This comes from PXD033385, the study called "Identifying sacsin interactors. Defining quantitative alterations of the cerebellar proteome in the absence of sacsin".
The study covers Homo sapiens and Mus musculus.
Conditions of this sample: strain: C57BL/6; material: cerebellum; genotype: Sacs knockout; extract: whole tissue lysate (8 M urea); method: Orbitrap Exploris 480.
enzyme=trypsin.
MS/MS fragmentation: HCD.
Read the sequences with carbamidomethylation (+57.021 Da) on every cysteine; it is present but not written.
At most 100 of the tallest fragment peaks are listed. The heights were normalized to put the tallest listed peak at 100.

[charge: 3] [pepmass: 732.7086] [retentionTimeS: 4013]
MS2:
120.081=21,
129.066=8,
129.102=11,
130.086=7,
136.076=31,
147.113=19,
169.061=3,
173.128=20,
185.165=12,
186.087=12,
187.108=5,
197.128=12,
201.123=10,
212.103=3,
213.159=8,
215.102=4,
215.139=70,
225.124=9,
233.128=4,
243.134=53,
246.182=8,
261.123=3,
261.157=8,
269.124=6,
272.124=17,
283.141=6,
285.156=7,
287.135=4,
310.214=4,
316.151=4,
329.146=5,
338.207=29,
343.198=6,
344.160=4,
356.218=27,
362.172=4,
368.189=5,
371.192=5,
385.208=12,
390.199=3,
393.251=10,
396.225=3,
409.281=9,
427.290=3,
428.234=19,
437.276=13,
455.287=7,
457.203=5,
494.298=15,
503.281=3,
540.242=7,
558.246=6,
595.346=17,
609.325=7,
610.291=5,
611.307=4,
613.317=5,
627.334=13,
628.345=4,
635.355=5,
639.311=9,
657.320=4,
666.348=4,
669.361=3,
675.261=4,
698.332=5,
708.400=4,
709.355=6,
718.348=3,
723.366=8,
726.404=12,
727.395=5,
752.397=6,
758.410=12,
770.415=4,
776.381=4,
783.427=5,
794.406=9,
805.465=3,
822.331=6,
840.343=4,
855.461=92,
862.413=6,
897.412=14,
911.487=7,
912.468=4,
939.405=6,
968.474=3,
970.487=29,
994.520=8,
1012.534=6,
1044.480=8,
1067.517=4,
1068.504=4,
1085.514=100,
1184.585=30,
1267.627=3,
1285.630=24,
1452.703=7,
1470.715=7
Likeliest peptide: EILVGDVGQTVDDPYTTFVK, probability 99%
Mods: none; Molecular formula: C99H154N22O34; Precursor error: +1.9 ppm; Explained intensity: 81%; Cleavages seen: 17 of 19; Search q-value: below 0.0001; Protein: Cofilin-1 (Cfl1, P18760); Protein positions: 54-73; Order not fixed by the main ion series: E1-I2, G5-D6
Peak identities:
147.113 y1
246.182 y2
393.251 y3
197.128 y3++
494.298 y4
595.346 y5
758.410 y6
855.461 y7
428.234 y7++
970.487 y8
1085.514 y9
1184.585 y10
1285.630 y11
1470.715 y13
243.134 b2
356.218 b3
455.287 b4
627.334 b6
726.404 b7
783.427 b8
911.487 b9
1012.534 b10
129.102 y1-H2O
130.086 y1-NH3
371.192 y6-NH3++
1067.517 y9-H2O
1267.627 y11-H2O
1452.703 y13-H2O
776.381 y14-H2O++
862.413 y16-H2O++
225.124 b2-H2O
338.207 b3-H2O
437.276 b4-H2O
609.325 b6-H2O
708.400 b7-H2O
994.520 b10-H2O
215.139 a2
427.290 a4
173.128 internal TV-CO
185.165 internal LV-CO
186.087 internal GQ
187.108 internal DV-CO
201.123 internal TV
213.159 internal LV
215.102 internal DV
233.128 internal PY-CO
261.123 internal PY
269.124 internal GQT-H2O
272.124 internal VGD
285.156 internal VGQ
287.135 internal GQT
316.151 internal TVD
329.146 internal GDVG
344.160 internal PYT-H2O
362.172 internal PYT
385.208 internal LVGD
610.291 internal PYTTF
709.355 internal PYTTFV
120.081 imm F
136.076 imm Y